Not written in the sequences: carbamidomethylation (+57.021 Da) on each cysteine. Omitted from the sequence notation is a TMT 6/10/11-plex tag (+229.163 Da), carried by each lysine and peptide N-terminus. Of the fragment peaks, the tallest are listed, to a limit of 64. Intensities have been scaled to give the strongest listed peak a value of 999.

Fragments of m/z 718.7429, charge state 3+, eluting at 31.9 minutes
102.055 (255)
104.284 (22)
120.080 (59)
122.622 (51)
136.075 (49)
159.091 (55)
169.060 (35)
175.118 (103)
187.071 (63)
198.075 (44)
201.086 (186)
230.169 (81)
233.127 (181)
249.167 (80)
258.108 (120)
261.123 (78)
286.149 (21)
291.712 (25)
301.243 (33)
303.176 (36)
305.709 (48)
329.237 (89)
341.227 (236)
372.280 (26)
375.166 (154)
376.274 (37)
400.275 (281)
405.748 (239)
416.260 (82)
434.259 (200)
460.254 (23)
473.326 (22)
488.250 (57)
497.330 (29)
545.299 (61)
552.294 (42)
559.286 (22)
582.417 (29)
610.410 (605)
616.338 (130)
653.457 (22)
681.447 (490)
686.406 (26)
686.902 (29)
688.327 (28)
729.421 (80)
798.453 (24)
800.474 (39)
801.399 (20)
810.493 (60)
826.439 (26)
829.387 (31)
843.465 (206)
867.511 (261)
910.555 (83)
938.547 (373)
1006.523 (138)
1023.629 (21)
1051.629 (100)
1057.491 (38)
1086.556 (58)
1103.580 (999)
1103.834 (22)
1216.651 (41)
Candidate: VAPLAEGALPYNLAELQR
Estimated confidence: confident, 99%
PTMs: only the fixed ones; Molecular formula: C95[13C]4H161N24[15N]O28; Monoisotopic mass: 2153.2047 Da; Precursor mass error: +1.0 ppm; Cleavages seen: 17 of 17; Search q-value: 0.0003; Organism: Gallus gallus; Residues the ladder does not order: none
Assigned peaks:
102.055 immonium E
136.075 immonium Y
169.060 int(EG-18)
175.118 y_1
187.071 int(EG)
201.086 int(AE)
230.169 intact tag
233.127 int(PY-28)
258.108 int(AEG)
261.123 int(PY)
286.149 y_2-17
301.243 a_1
303.176 y_2
329.237 b_1
372.280 a_2
375.166 int(PYN)
400.275 b_2
416.260 y_3
488.250 int(LPYN)
497.330 b_3
545.299 y_4
552.294 y_9^2
559.286 int(PYNLA)
582.417 a_4
610.410 b_4
616.338 y_5
681.447 b_5
688.327 int(PYNLAE)
729.421 y_6
810.493 b_6
826.439 y_7-17
843.465 y_7
867.511 b_7
910.555 a_8
938.547 b_8
1006.523 y_8
1051.629 b_9
1086.556 y_9-17
1103.580 y_9

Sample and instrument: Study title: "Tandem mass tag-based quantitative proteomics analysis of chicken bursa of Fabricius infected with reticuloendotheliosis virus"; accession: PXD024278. Taxonomy: Gallus gallus. Experimental condition: strain: specific-pathogen-free chicken; material: bursa of Fabricius; fraction: 5. Protein digestion was performed with trypsin. How were the spectra acquired? On Q Exactive Plus, using HCD.